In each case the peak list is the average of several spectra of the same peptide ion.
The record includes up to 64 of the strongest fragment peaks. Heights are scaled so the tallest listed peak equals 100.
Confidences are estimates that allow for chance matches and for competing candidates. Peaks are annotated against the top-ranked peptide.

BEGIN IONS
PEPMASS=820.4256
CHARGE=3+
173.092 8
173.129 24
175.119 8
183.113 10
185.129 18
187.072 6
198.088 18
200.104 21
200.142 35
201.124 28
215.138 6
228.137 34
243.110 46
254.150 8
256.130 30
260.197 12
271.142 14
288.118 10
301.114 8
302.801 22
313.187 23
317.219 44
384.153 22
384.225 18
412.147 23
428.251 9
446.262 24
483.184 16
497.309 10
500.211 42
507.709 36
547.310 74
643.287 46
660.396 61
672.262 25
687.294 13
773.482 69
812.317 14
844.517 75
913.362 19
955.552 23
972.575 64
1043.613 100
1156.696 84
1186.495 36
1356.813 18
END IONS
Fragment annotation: 260.20 (y2+ +LK) | 317.22 (y3+ +G) | 446.26 (y4+ +E) | 547.31 (y5+ +T) | 660.40 (y6+ +I) | 773.48 (y7+ +I) | 844.52 (y8+ +A) | 972.58 (y9+ +Q) | 1043.61 (y10+ +A) | 1156.70 (y11+ +L) | 1356.81 (y13+ +TV) | 243.11 (b2+ +[Carbamidomethyl]-AN) | 500.21 (b5+ +DAA) | 672.26 (b7+ +GD) | 428.25 (y4-H2O+) | 955.55 (y9-NH3+) | 412.15 (b4-NH3+) | 483.18 (b5-NH3+) | 812.32 (b9-H2O+) | 913.36 (b10-H2O+) | 1186.50 (b13-H2O+) | 173.09 (internal TA) | 173.13 (internal TV-CO) | 183.11 (internal TV-H2O) | 185.13 (internal LA) | 187.07 (internal DA) | 200.10 (internal AQ) | 201.12 (internal TV) | 215.14 (internal IT) | 271.14 (internal AQA) | 288.12 (internal TEG) | 301.11 (internal NDA) | 313.19 (internal LAQ) | 384.23 (internal LAQA)
Shortlist:
#1 [Carbamidomethyl]-ANDAAGDGTTTATVLAQAIITEGLK: 85%
#2 AND[Carbamidomethyl]AAGDGTTTATVLAQAIITEGLK: 10%
Localization is not certain.
PTMs: carbamidomethylation on the N-terminus | Bonds covered: 14 of 24 | Source protein: Chaperonin GroEL (groEL, P0A6F5) | Protein's organism: Escherichia coli | Order not fixed by the main ion series: A1-N2, D3-A5, G6-D7, G8-A12, T13-V14, L24-K25

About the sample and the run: Biological source: Escherichia coli. MS2 fragmentation method: HCD.